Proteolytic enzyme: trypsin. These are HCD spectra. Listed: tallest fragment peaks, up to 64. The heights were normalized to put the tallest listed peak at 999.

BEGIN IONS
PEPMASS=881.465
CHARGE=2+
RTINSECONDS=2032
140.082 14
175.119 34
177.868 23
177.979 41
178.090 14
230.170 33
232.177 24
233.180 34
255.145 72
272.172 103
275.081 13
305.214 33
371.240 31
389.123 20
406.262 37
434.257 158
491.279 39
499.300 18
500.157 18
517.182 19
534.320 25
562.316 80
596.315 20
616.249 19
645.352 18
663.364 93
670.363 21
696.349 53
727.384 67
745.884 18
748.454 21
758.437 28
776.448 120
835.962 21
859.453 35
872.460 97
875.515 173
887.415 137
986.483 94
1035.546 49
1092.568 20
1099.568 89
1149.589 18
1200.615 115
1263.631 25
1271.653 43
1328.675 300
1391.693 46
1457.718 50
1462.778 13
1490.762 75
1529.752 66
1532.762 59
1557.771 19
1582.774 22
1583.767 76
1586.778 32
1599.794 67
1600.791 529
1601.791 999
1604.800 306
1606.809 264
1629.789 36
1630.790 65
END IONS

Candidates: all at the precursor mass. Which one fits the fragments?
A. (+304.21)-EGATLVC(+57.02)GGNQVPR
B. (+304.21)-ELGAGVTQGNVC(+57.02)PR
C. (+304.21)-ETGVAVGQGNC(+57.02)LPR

A fits best. For the b and y ions, the match counts are 24 for A, 5 for B and 5 for C.

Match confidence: very high
Peak assignments:
| m/z | ion |
|---|---|
| 175.119 | y1 |
| 272.172 | y2 |
| 371.240 | y3 |
| 499.300 | y4 |
| 670.363 | y6 |
| 727.384 | y7 |
| 887.415 | y8 |
| 986.483 | y9 |
| 1099.568 | y10 |
| 1200.615 | y11 |
| 1271.653 | y12 |
| 1328.675 | y13 |
| 434.257 | b1 |
| 491.279 | b2 |
| 562.316 | b3 |
| 663.364 | b4 |
| 776.448 | b5 |
| 875.515 | b6 |
| 1035.546 | b7 |
| 1092.568 | b8 |
| 1149.589 | b9 |
| 1263.631 | b10 |
| 1391.693 | b11 |
| 1490.762 | b12 |
| 255.145 | y2-17 |
| 596.315 | y5-17 |
| 645.352 | b4-18 |
| 758.437 | b5-18 |
| 406.262 | a1 |
| 534.320 | a3 |
| 748.454 | a5 |
| 872.460 | precursor-18^2+ |
| 275.081 | C(+57.02)GG internal |
| 389.123 | C(+57.02)GGN internal |
| 305.214 | intact tag |